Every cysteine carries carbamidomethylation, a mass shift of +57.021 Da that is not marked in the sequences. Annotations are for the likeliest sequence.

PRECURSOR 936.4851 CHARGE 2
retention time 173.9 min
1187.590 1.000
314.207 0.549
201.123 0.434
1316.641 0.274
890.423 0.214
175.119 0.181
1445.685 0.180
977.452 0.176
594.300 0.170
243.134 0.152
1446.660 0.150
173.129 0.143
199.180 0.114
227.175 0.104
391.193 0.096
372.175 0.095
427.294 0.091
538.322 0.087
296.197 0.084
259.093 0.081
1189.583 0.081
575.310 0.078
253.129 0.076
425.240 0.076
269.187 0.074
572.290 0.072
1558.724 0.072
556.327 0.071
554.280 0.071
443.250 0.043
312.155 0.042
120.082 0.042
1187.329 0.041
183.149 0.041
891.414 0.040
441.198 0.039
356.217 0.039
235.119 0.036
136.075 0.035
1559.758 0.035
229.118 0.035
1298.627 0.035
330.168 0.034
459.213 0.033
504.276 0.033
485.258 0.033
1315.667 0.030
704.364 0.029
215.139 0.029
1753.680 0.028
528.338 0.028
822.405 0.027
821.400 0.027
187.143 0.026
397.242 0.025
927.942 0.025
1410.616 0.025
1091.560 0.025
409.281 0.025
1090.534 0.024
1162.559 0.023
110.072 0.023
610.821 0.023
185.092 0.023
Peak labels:
m/z 173.129: a2
m/z 175.119: y1
m/z 187.143: internal LT-CO
m/z 199.180: internal LL-CO
m/z 201.123: b2
m/z 215.139: internal LT
m/z 227.175: internal LL
m/z 243.134: internal LE
m/z 259.093: internal EE
m/z 296.197: b3-H2O
m/z 312.155: internal LTD-H2O
m/z 314.207: b3
m/z 330.168: internal LTD
m/z 356.217: internal LLE
m/z 372.175: internal LEE
m/z 391.193: y3
m/z 409.281: b4-H2O
m/z 427.294: b4
m/z 485.258: internal LLEE
m/z 504.276: y4
m/z 528.338: a5
m/z 538.322: b5-H2O
m/z 556.327: b5
m/z 575.310: y5
m/z 594.300: y11^2
m/z 704.364: y6
m/z 890.423: y8
m/z 977.452: y9
m/z 1090.534: y10
m/z 1187.590: y11
m/z 1298.627: y12-H2O
m/z 1316.641: y12
m/z 1445.685: y13
Peptide: SLLLEEPLSGEEALTDR
Chance of being right: 99%
Modified residues: none
Chemical formula: C80H134N20O31
Theoretical neutral mass: 1870.9524 Da
Error: +1.7 ppm
Share of listed intensity explained: 77%
From protein: Cohesin subunit SA-2 (STAG2, Q8N3U4)
Location: 500-516
Measured neutral mass: 1870.956 Da
Residues whose order the peaks leave open: S1-L2, G10-E11, T15-D16

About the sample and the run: Species of origin: Homo sapiens. Recorded for this sample: material: colorectal tissue, microdissected cells (FFPE); clinical group: cancer. Spectra were acquired by HCD fragmentation.